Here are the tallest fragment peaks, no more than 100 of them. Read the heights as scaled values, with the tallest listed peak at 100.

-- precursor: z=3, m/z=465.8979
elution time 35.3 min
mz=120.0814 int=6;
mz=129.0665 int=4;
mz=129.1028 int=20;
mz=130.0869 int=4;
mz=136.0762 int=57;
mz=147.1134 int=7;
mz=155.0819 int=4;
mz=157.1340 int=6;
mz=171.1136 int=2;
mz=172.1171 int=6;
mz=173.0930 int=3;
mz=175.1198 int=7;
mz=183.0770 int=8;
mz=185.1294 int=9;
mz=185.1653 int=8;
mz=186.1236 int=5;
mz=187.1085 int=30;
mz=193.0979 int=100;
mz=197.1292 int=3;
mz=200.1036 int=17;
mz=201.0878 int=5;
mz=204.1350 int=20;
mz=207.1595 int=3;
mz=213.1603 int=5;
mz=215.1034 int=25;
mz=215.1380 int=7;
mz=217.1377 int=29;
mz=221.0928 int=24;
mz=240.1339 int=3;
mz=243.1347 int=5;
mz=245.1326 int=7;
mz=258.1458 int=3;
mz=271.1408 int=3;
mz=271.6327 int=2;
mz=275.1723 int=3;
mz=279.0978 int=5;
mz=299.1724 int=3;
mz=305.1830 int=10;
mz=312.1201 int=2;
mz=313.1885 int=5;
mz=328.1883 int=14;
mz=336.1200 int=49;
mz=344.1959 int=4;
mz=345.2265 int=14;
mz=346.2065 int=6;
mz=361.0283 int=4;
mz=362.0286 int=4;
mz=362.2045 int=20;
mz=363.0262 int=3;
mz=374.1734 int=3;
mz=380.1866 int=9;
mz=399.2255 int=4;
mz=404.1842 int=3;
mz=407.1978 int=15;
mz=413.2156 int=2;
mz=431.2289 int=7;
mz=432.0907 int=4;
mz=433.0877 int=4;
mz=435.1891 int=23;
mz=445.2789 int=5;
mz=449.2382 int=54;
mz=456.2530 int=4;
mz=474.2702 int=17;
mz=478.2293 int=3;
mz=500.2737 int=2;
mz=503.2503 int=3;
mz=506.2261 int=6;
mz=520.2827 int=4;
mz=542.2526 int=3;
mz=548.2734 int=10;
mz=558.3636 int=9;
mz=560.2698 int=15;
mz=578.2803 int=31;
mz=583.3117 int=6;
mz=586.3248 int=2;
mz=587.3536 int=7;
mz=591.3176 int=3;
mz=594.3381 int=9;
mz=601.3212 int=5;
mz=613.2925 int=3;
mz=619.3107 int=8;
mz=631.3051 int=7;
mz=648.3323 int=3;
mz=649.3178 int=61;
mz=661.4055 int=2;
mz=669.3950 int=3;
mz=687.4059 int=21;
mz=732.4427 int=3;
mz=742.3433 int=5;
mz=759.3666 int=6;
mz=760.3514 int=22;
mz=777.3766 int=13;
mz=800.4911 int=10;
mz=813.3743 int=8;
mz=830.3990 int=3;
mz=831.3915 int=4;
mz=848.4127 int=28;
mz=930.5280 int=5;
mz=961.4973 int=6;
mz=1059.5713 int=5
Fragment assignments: 147.1134 y1 +K, 204.1350 y2 +G, 305.1830 y3 +T, 362.2045 y4 +G, 449.2382 y5 +S, 578.2803 y6 +Q[+0.9840], 649.3178 y7 +A, 777.3766 y8 +Q, 848.4127 y9 +A, 961.4973 y10 +I, 221.0928 b2 +GY, 336.1200 b3 +D, 435.1891 b4 +V, 548.2734 b5 +I, 619.3107 b6 +A, 129.1028 y1-H2O, 130.0869 y1-NH3, 186.1236 y2-H2O, 187.1085 y2-NH3, 344.1959 y4-H2O, 173.0930 y4-NH3++, 431.2289 y5-H2O, 560.2698 y6-H2O, 631.3051 y7-H2O, 759.3666 y8-H2O, 760.3514 y8-NH3, 380.1866 y8-H2O++, 830.3990 y9-H2O, 831.3915 y9-NH3, 193.0979 a2, 591.3176 a6, 157.1340 internal IA-CO, 185.1294 internal IA, 185.1653 internal VI-CO, 200.1036 internal AQ, 201.0878 internal AQ[+0.9840], 213.1603 internal VI, 215.1034 internal DV, 271.1408 internal AQA, 279.0978 internal YD, 313.1885 internal IAQ, 328.1883 internal DVI, 399.2255 internal DVIA, 136.0762 immonium Y
Call: GYDVIAQAQ[+0.9840]SGTGK [high]
Formula: C59H94N16O23; Monoisotopic mass: 1394.6678 Da; Mass error: +2.9 ppm; Matched intensity: 70%

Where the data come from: The sample material stems from Homo sapiens. Protein cleavage by trypsin. For these spectra the fragmentation method was HCD.